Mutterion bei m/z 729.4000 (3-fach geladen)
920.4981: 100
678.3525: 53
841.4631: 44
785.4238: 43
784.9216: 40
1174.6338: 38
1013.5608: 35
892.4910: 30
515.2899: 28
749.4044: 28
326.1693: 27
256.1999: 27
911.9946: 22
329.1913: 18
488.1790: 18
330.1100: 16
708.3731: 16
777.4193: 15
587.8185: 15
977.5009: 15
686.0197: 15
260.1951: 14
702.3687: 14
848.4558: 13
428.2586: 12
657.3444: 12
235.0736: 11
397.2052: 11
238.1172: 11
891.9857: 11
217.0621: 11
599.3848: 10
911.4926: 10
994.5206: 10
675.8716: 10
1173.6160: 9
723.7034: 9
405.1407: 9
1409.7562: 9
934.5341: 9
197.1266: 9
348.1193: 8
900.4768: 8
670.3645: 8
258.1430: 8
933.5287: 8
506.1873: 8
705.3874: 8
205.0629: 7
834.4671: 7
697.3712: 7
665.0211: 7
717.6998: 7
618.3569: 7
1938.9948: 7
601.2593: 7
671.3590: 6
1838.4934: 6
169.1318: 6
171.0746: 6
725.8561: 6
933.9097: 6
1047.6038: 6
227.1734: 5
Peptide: (+57.02)-DLEKPFLLPVEAVYSVPGR
Certainty: 25%
Not ruled out: DLEK(+57.02)PFLLPVEAVYSVPGR [10%]; D(+57.02)LEKPFLLPVEAVYSVPGR [10%]; DLE(+57.02)KPFLLPVEAVYSVPGR [10%]
Fragment matches for the first candidate: 258.1430 is a2 | 326.1693 is internal PVE | 329.1913 is y3 | 397.2052 is internal PVEA | 428.2586 is y4 | 515.2899 is y5 | 678.3525 is y6 | 705.3874 is b12(2+) | 777.4193 is y7 | 848.4558 is y8 | 900.4768 is b7 | 920.4981 is b16-H2O(2+) | 977.5009 is y9 | 1013.5608 is b8 | 1173.6160 is y11 | 1409.7562 is b12

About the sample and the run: The sample was prepared from Homo sapiens. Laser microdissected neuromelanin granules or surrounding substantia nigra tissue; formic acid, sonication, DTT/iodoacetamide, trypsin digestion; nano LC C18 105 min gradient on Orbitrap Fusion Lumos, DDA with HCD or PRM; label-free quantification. Proteolysis: trypsin. The measurements used Orbitrap Fusion Lumos as the mass spectrometer and HCD for fragmentation.